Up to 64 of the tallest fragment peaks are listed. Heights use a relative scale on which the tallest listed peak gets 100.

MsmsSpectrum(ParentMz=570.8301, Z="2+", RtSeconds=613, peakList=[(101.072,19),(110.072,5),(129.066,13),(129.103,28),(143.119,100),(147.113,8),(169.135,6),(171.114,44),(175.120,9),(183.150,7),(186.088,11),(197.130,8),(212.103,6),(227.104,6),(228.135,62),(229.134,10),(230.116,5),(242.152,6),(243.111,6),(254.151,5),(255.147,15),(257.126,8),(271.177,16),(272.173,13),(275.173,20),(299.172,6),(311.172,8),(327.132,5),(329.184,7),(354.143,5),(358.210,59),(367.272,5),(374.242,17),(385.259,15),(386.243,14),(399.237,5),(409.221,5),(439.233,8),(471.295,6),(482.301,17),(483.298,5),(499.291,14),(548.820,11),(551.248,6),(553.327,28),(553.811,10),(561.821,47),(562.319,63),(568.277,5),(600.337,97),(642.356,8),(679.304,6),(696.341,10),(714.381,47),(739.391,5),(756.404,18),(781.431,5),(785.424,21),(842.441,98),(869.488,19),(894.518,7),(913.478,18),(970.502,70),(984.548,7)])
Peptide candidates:
- QTIRQELPR (99%)
Elemental formula: C48H85N17O15
Mass error: +4.0 ppm
Intensity explained: 20%
Protein match: Acetyl-coenzyme A carboxylase carboxyl transferase subunit beta (accD, A0A8S0X670)
Observed mass: 1139.646 Da
Order taken from the database: Q1-T2, I3-R4, Q5-E6
Ions assigned: {"a1": 101.072, "y1": 175.120, "b2-H2O": 212.103, "b2": 230.116, "y2-NH3": 255.147, "y2": 272.173, "y3": 385.259, "parent-H2O^2": 561.821, "parent-NH3^2": 562.319, "y5": 642.356, "b6": 756.404, "y6-NH3": 781.431, "b7": 869.488, "y7-NH3": 894.518}

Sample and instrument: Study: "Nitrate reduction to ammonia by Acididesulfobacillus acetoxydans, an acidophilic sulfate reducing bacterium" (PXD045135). Organism: Acididesulfobacillus acetoxydans. Sample details: strain: DSM 29876; material: cells; medium: anoxic basal medium with glycerol and yeast extract; time: mid-exponential phase; treatment: nitrate as electron acceptor (20 mM nitrate). Digestion of the proteins employed trypsin. Spectra from Orbitrap Exploris 480, fragmentation method HCD.